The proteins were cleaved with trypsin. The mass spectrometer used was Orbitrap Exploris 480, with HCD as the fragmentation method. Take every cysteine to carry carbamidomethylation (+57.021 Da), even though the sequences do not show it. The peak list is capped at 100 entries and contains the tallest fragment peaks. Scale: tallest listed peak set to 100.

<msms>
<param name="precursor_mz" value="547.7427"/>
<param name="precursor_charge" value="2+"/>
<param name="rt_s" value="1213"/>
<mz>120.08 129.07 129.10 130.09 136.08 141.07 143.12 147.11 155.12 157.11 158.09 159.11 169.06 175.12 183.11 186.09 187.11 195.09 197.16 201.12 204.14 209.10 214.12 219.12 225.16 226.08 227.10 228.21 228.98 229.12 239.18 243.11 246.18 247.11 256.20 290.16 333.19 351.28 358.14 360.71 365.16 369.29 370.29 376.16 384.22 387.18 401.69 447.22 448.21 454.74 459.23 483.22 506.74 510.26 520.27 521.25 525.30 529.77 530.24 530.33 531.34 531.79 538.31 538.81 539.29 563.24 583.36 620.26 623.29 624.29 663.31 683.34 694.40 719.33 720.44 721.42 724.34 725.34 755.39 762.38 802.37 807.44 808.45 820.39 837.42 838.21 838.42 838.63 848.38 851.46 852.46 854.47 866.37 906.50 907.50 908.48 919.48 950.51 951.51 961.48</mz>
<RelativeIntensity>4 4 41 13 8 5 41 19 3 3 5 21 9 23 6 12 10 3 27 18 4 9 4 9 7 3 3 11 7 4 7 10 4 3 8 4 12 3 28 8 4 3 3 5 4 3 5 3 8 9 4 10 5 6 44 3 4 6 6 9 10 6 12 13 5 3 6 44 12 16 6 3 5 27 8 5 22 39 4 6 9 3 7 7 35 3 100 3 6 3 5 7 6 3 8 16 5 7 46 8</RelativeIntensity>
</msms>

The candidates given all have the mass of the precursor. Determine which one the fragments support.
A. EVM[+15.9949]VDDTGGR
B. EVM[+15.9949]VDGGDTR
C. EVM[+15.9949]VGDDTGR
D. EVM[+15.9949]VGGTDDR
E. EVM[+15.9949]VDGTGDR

C (EVM[+15.9949]VGDDTGR).

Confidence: 99%
Identified fragments:
  175.12 y1
  333.19 y3
  448.21 y4
  563.24 y5
  620.26 y6
  719.33 y7
  866.37 y8
  483.22 y9++
  229.12 b2
  376.16 b3
  157.11 y1-H2O
  158.09 y1-NH3
  802.37 y8-CH4SO
  358.14 b3-H2O
  201.12 a2